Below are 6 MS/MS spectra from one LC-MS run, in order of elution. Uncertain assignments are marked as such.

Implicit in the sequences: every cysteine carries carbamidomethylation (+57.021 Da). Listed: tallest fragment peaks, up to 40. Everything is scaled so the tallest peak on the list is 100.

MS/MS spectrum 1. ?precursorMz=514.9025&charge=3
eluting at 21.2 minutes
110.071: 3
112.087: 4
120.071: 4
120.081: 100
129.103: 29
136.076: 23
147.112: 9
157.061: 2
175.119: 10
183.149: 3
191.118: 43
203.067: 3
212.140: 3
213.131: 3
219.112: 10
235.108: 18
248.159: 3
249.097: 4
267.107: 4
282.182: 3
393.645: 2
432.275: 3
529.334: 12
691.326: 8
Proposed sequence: unassigned

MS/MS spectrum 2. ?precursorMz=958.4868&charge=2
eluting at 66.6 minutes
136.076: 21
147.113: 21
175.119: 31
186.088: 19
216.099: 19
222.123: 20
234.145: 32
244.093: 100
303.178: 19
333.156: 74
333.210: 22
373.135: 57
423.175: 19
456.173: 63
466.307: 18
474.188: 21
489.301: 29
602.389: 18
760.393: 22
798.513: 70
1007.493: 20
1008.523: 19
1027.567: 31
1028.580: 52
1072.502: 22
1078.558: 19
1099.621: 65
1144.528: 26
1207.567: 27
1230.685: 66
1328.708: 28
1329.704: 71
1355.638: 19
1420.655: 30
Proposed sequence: unknown

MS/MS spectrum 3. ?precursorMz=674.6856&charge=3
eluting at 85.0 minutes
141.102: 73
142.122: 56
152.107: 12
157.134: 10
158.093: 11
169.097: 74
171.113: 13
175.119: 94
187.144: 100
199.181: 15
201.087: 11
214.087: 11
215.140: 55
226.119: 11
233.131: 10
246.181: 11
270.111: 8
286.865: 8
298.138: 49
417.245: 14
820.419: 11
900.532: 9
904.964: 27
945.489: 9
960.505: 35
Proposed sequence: no peptide assigned

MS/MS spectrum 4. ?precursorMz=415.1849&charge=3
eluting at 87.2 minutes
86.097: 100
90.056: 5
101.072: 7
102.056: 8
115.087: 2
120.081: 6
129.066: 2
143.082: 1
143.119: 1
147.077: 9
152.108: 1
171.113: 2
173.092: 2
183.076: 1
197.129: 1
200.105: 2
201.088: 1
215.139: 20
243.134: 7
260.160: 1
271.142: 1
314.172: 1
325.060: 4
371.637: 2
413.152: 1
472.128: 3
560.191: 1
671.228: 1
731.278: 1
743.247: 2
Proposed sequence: no reliable match

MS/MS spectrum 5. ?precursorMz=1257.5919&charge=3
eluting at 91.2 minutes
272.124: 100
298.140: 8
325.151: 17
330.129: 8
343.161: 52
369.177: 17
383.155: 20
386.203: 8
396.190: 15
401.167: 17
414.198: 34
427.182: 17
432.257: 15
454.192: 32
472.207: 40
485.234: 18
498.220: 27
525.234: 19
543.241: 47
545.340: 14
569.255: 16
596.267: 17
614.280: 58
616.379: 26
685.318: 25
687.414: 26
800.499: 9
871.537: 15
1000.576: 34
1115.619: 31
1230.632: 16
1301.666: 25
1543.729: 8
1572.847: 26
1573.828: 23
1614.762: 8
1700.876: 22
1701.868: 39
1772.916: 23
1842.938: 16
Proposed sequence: unknown
Seems to contain ions of: AAEAEAAAGEDFGGQSFTSEAAGAGTLADDEALAALREK, charge 3, m/z 1256.92; its peaks: 272.124 = b3+, 343.161 = b4+, 432.257 = y3+, 472.207 = b5+, 543.241 = b6+, 545.340 = y4+, 614.280 = b7+, 616.379 = y5+, 685.318 = b8+, 687.414 = y6+, 800.499 = y7+, 871.537 = y8+, 1000.576 = y9+, 1230.632 = y11+, 1301.666 = y12+, 1700.876 = y17+

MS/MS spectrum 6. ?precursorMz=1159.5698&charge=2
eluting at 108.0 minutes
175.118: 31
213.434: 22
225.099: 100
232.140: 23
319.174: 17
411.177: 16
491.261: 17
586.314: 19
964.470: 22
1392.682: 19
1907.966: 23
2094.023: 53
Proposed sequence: SHQLSAQDVRTMVTQEFANR, probability 60%
Fragment ions: 175.118 = y1+, 225.099 = b2+, 964.470 = y8+, 2094.023 = y18+

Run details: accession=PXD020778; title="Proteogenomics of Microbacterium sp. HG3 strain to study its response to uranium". This sample is of Microbacterium sp. origin. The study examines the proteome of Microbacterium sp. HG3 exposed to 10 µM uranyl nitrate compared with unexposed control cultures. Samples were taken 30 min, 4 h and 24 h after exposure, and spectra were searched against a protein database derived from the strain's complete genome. Sample conditions: strain: HG3. Proteins were cut into peptides with trypsin. Data acquired on Q Exactive HF.